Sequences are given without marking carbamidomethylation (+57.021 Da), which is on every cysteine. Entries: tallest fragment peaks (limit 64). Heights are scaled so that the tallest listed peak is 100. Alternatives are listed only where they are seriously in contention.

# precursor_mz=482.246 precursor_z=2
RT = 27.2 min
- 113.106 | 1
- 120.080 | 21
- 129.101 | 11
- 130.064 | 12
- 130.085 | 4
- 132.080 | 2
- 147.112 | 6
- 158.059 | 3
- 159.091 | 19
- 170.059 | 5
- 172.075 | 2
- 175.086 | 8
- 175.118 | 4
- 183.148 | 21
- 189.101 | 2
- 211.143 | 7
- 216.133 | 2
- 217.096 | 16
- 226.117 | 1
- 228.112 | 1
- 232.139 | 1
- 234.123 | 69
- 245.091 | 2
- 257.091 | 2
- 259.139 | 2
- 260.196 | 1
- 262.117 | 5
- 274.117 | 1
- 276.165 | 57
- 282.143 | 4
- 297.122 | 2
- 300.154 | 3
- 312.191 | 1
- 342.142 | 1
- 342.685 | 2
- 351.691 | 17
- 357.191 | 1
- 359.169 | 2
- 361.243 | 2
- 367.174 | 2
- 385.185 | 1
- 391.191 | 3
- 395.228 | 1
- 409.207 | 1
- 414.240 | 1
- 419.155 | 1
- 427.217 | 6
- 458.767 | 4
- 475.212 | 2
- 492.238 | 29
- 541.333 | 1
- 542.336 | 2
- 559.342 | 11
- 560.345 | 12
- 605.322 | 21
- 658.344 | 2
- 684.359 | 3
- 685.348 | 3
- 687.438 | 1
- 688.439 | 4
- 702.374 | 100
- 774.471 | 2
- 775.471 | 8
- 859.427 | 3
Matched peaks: 702.37 -> y6 | 234.12 -> a2 | 276.17 -> y2 | 492.24 -> y4 | 605.32 -> y5 | 120.08 -> immonium F | 183.15 -> int(PI-CO) | 351.69 -> y6^2+ | 211.14 -> int(PI) | 427.22 -> int(PITD) | 262.12 -> b2 | 175.12 -> y1 | 685.35 -> y6-NH3 | 684.36 -> y6-H2O | 391.19 -> y3 | 342.69 -> y6-H2O^2+ | 259.14 -> y2-NH3 | 359.17 -> b3 | 475.21 -> y4-NH3 | 245.09 -> b2-NH3 | 312.19 -> int(PIT) | 342.14 -> b3-NH3
Peptide call: NFPITDTR
Match confidence: 99%
Chemical formula: C42H66N12O14
Theoretical neutral mass: 962.4821 Da
Backbone bonds with an ion: 6 of 7
Protein match: DNA-directed RNA polymerase subunit beta (rpoB, A5FIJ3)
Location: 56-63
Peptide ends: one end was not made by the enzyme
Stretches of unproven order: N1-F2

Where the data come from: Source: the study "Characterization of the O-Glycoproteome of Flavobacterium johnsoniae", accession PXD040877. Taxonomy: Flavobacterium johnsoniae UW101. Sample conditions: strain: UW101; material: soluble fraction; extract: SDS-PAGE gel bands, trypsin digest. The protein sample was treated with trypsin for digestion. Recorded on Orbitrap Fusion Lumos.